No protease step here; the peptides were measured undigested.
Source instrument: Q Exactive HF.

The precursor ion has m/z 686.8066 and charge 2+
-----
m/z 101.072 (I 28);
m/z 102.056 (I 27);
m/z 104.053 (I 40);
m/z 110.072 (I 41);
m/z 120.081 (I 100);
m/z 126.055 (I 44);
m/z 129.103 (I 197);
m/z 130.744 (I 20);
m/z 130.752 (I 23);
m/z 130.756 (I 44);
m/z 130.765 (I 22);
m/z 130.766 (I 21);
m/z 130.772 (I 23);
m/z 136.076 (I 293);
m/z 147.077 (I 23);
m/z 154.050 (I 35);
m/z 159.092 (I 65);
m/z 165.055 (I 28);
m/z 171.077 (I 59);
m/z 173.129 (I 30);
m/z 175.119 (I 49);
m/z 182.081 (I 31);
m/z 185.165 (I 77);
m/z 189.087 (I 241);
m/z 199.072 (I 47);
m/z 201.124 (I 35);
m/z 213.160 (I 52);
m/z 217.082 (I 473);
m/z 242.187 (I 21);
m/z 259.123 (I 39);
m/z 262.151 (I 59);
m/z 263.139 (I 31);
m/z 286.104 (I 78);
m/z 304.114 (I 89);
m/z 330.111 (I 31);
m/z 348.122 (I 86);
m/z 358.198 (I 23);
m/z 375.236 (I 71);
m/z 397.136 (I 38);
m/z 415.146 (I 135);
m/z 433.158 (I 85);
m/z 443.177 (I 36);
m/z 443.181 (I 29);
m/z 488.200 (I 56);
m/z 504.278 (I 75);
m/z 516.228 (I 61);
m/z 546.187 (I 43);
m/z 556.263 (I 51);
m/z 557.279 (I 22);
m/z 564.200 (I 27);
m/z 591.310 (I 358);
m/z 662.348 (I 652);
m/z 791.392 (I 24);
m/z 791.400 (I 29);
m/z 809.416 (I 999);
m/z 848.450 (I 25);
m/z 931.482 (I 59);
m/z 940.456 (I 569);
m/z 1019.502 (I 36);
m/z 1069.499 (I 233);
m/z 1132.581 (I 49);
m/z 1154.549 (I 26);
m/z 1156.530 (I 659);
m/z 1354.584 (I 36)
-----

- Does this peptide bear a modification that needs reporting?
  Nope.

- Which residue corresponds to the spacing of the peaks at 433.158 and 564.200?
  Gap 131.042: methionine (M), residue mass 131.040.

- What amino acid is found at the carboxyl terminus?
  Arginine (R).

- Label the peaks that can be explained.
  y1 at 175.12 | y2 at 262.15 | y3 at 375.24 | y4 at 504.28 | y5 at 591.31 | y6 at 662.35 | y7 at 809.42 | y8 at 940.46 | y9 at 1069.50 | y10 at 1156.53 | b2 at 217.08 | b3 at 304.11 | b4 at 433.16 | b5 at 564.20 | y7-H2O at 791.40 | b2-H2O at 199.07 | b3-H2O at 286.10 | b4-H2O at 415.15 | b5-H2O at 546.19 | a2 at 189.09 | internal LS-CO at 173.13 | internal LS at 201.12 | internal SEM-H2O at 330.11 | internal SEM at 348.12 | imm E at 102.06 | imm M at 104.05 | imm F at 120.08

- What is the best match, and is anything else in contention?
  SESEMFASELSR (99%)

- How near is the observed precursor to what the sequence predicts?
  From the calculated m/z, 686.8061, an error of +0.7 ppm follows.

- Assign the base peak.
  The peak at m/z 809.416 belongs to y7, i.e. the last 7 residues (FASELSR), charge 1+.

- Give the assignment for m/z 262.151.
  The peak at m/z 262.151 is the ion y2, which here means the last 2 residues (SR), charge 1+.